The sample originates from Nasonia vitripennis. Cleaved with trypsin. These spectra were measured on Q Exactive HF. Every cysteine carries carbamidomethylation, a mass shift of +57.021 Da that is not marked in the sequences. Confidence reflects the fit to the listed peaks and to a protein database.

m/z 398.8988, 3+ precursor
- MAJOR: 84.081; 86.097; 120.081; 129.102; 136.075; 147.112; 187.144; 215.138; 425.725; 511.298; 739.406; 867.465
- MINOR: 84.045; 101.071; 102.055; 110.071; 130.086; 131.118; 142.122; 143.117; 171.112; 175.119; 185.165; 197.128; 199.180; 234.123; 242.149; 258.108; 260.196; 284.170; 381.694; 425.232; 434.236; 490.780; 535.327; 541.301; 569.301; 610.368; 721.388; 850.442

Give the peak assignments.
147.112 (y1 +K), 284.170 (y2 +H), 511.298 (y4 +LN), 610.368 (y5 +V), 739.406 (y6 +E), 867.465 (y7 +Q), 434.236 (y7(2+)), 490.780 (y8(2+) +I), 541.301 (y9(2+) +T), 215.138 (b2 +IT), 129.102 (y1-H2O), 130.086 (y1-NH3), 850.442 (y7-NH3), 425.232 (y7-H2O(2+)), 425.725 (y7-NH3(2+)), 197.128 (b2-H2O), 187.144 (a2), 242.149 (internal-IQ), 258.108 (internal-QE), 84.045 (immonium E-H2O), 84.081 (immonium K-NH3), 86.097 (immonium L/I), 101.071 (immonium Q), 102.055 (immonium E), 110.071 (immonium H)

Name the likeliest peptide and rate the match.
ITIQEVLNHK - near certain, 99%